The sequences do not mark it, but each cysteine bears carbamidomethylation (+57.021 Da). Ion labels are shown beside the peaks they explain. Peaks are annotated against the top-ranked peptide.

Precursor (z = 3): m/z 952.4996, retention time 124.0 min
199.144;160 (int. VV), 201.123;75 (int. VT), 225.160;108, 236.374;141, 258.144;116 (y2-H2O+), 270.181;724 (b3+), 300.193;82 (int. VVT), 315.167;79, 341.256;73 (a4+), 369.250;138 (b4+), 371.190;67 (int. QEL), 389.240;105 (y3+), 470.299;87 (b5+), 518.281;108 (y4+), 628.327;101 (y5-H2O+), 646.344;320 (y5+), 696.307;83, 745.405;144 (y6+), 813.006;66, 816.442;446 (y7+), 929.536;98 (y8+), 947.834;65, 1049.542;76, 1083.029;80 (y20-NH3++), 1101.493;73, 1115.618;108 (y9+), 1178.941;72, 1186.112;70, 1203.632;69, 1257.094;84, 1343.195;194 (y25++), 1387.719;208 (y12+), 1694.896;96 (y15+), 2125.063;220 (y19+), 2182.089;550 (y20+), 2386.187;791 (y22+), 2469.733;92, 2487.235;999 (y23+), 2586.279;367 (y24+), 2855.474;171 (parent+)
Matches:
  AVVVTGFGPFGEHAVNASWIAVQELEK, probability 99%
Modified residues: none
Chemical formula: C132H199N33O38
Bonds covered: 15 of 26
From protein: Pyroglutamyl-peptidase 1 (Pgpep1, Q76IC5)
Location: 7-33
Protein's organism: Rattus norvegicus
Order not shown by the fragments: A1-V2, G6-F7, P9-E12, H13-V15, N16-S18, L25-K27

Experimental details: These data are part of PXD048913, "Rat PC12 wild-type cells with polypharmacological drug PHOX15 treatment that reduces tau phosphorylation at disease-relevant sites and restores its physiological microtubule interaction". Sample organism: Rattus norvegicus. Digestion: trypsin. Acquisition instrument: Q Exactive.